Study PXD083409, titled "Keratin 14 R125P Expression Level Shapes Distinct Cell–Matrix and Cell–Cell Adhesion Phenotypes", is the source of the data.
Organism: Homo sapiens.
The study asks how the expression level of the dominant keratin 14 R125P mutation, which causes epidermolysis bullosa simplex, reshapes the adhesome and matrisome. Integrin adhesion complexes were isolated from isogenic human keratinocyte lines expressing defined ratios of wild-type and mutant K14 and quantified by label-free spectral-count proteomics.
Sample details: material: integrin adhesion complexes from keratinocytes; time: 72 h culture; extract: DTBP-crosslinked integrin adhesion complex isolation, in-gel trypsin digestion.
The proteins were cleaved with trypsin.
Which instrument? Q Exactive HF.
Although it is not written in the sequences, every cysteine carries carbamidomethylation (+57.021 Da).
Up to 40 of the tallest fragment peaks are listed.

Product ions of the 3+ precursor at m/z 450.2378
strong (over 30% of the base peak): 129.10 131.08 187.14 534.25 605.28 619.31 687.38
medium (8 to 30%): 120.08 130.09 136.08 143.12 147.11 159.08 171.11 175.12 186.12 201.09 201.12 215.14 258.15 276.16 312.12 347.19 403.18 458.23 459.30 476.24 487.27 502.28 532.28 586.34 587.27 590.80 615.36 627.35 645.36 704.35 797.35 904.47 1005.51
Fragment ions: {"y1": 147.11, "y2": 276.16, "y3": 347.19, "y4": 476.24, "y5": 605.28, "y6": 704.35, "y8": 904.47, "y9": 1005.51, "b2": 159.08, "b6": 532.28, "b7": 645.36, "y1-H2O": 129.10, "y1-NH3": 130.09, "y2-H2O": 258.15, "y4-H2O": 458.23, "y5-H2O": 587.27, "b7-H2O": 627.35, "a2": 131.08, "int GK": 186.12, "int EA": 201.09, "int SL": 201.12}
Peptide: SAGKTSLVEEAEK [99%]
Modifications: none; Chemical formula: C56H97N15O23; Intensity explained: 54%; Protein: Laminin subunit alpha-3 (LAMA3, Q16787); Residues: 2132-2144; Observed mass: 1347.692 Da; Stretches of unproven order: S1-A2, G3-K4